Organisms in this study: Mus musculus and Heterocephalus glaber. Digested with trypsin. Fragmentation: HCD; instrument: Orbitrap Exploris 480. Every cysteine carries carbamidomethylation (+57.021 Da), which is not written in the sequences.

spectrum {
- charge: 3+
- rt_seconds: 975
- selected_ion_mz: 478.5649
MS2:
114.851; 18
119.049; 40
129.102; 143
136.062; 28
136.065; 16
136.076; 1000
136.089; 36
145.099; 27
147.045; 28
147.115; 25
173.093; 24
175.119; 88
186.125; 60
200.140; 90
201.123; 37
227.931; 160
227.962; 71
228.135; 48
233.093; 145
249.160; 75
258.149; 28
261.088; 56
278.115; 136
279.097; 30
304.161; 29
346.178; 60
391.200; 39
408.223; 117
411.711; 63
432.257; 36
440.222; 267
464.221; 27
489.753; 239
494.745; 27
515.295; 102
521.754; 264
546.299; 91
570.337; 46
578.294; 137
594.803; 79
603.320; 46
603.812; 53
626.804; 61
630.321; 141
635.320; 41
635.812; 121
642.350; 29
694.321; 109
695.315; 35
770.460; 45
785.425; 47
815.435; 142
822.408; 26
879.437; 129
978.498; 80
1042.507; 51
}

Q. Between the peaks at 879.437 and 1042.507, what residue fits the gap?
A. The peaks are 163.070 apart, matching tyrosine (Y) with residue mass 163.063.

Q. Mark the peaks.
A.
175.119: y1 +R
304.161: y2 +E
432.257: y3 +K
694.321: y5 +DM[Oxidation]
822.408: y6 +K
411.711: y6(2+)
879.437: y7 +G
440.222: y7(2+)
1042.507: y8 +Y
521.754: y8(2+)
578.294: y9(2+) +L
635.812: y10(2+) +D
279.097: b2 +YD
515.295: y4-64
630.321: y5-64
815.435: y7-64
408.223: y7-64(2+)
978.498: y8-64
489.753: y8-64(2+)
546.299: y9-64(2+)
603.812: y10-64(2+)
626.804: y10-18(2+)
261.088: b2-18
186.125: int GK
136.076: imm. Y

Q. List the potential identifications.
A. YDLYGKDM[Oxidation]KER
Estimated probability: 99%